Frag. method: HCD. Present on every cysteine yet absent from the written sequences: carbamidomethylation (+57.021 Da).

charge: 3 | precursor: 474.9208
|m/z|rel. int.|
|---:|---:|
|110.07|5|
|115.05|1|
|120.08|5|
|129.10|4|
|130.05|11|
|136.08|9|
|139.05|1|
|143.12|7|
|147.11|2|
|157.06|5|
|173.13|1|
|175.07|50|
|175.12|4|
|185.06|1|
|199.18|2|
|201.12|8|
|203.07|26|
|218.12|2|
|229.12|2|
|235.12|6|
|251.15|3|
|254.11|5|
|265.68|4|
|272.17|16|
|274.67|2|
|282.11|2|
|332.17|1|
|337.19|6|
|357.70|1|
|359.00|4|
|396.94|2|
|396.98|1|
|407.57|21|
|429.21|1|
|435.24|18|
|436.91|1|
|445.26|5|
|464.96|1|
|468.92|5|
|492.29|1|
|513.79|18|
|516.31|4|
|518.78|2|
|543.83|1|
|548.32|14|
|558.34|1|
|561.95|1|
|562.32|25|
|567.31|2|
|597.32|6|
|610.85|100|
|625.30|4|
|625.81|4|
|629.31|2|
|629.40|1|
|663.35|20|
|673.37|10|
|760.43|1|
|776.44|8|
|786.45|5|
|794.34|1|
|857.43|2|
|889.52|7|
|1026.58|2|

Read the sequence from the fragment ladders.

The precursor at m/z 474.9208 with charge 3+ has a neutral mass of 1421.741 Da.

Here is the y series, read from the C-terminus and starting from water plus a proton (19.018):
y1 175.12: +156.10 = R
y2 272.17: +97.05 = P
y3 435.24: +163.07 = Y
y4 548.32: +113.08 = L/I
y5 663.35: +115.03 = D
y6 776.44: +113.09 = L/I
y7 889.52: +113.08 = L/I
y8 1026.58: +137.06 = H
Difference between MH+ and the last y ion: 396.17 = residues left unassigned

That gives [396.17 Da]HLLDLYPR; these steps do not settle the rest. I and L are not distinguished.

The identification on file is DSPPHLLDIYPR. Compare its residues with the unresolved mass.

396.17: DSPP, 396.164 by calculation
The whole peptide comes to 1421.730 Da, against 1421.741 measured.

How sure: 99%
Annotated peaks: 610.85 y10 2+ | 175.07 a2 | 203.07 b2 | 562.32 y9 2+ | 407.57 y10 3+ | 663.35 y5 | 435.24 y3 | 513.79 y8 2+ | 272.17 y2 | 548.32 y4 | 673.37 int. PPHLLD | 136.08 immonium Y | 776.44 y6 | 201.12 int. LD-CO | 889.52 y7 | 235.12 int. PH | 445.26 int. PPHL | 468.92 precursor-H2O 3+ | 110.07 immonium H | 175.12 y1 | 251.15 int. HL | 229.12 int. LD | 629.31 b6-H2O | 1026.58 y8 | 274.67 y4 2+ | 218.12 y3 2+ | 282.11 b3-H2O | 429.21 b8-H2O 2+ | 185.06 b2-H2O | 558.34 int. PPHLL | 332.17 int. PPH